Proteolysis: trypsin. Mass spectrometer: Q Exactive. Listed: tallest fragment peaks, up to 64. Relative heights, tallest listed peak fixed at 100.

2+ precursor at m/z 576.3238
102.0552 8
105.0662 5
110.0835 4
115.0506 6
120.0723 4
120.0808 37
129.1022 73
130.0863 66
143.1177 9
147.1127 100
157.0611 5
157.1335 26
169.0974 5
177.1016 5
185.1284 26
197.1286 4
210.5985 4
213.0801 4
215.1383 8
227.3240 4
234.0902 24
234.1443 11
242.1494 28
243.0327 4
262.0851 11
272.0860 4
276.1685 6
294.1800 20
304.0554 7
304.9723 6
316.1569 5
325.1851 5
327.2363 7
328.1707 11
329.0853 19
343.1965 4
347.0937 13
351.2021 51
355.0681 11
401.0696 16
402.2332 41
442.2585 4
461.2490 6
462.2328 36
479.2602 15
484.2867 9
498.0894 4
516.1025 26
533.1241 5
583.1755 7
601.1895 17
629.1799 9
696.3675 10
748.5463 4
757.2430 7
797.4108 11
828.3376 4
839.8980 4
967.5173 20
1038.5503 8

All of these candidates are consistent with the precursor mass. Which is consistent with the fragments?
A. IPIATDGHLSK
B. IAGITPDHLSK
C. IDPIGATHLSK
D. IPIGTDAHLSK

Option: B; peptide: IAGITPDHLSK. The b and y ions that match come to 4 for A, 9 for B, 4 for C and 4 for D.

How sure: 99%
Ion assignments: 129.10 = y(1)-H2O | 130.09 = y(1)-NH3 | 147.11 = y(1) | 157.13 = a(2) | 185.13 = b(2) | 234.14 = y(2) | 242.15 = b(3) | 343.20 = internal AGIT | 484.29 = y(4) | 696.37 = y(6) | 797.41 = y(7) | 967.52 = y(9) | 1038.55 = y(10)